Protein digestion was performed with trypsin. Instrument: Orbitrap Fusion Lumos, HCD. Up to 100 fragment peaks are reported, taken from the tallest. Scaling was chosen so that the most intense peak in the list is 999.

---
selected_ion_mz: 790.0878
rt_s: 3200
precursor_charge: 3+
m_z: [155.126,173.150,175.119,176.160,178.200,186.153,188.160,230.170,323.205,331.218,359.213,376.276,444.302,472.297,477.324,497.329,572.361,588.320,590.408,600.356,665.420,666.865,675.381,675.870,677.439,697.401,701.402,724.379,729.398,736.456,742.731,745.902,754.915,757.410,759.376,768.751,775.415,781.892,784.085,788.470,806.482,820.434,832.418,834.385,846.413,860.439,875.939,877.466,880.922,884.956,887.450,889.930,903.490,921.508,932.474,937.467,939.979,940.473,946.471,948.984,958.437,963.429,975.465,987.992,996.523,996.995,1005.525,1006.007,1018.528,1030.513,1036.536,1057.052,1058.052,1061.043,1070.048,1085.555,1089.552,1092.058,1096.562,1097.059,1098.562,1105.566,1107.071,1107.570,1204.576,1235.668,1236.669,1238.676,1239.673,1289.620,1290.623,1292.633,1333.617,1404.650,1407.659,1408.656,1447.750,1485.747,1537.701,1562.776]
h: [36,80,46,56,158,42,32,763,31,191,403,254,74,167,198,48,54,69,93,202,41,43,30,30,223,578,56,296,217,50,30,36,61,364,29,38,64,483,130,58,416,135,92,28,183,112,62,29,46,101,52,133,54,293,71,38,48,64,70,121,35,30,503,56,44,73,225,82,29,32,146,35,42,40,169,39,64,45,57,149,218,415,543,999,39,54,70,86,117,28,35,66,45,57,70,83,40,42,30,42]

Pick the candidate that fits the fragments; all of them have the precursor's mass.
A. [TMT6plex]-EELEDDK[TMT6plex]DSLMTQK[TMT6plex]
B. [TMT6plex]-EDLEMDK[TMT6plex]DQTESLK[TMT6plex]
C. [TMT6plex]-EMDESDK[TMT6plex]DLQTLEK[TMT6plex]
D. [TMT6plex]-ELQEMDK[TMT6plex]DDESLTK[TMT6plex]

[TMT6plex]-ELQEMDK[TMT6plex]DDESLTK[TMT6plex], candidate D.

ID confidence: 99%
Assignments: {"376.28": "y1", "477.32": "y2", "590.41": "y3", "677.44": "y4", "806.48": "y5", "921.51": "y6", "1036.54": "y7", "697.40": "y8²⁺", "754.92": "y9²⁺", "820.43": "y10²⁺", "884.96": "y11²⁺", "948.98": "y12²⁺", "1005.53": "y13²⁺", "359.21": "b1", "472.30": "b2", "600.36": "b3", "729.40": "b4", "860.44": "b5", "975.47": "b6", "666.87": "b7²⁺", "1447.75": "b8", "724.38": "b8²⁺", "1562.78": "b9", "781.89": "b9²⁺", "846.41": "b10²⁺", "889.93": "b11²⁺", "946.47": "b12²⁺", "997.00": "b13²⁺", "788.47": "y5-H2O", "1018.53": "y7-H2O", "745.90": "y9-H2O²⁺", "939.98": "y12-H2O²⁺", "940.47": "y12-NH3²⁺", "996.52": "y13-H2O²⁺", "958.44": "b6-NH3", "880.92": "b11-H2O²⁺", "937.47": "b12-H2O²⁺", "987.99": "b13-H2O²⁺", "331.22": "a1", "444.30": "a2", "572.36": "a3", "701.40": "a4", "784.09": "p-H2O³⁺", "588.32": "internal-DK[TMT6plex]D", "230.17": "whole tag"}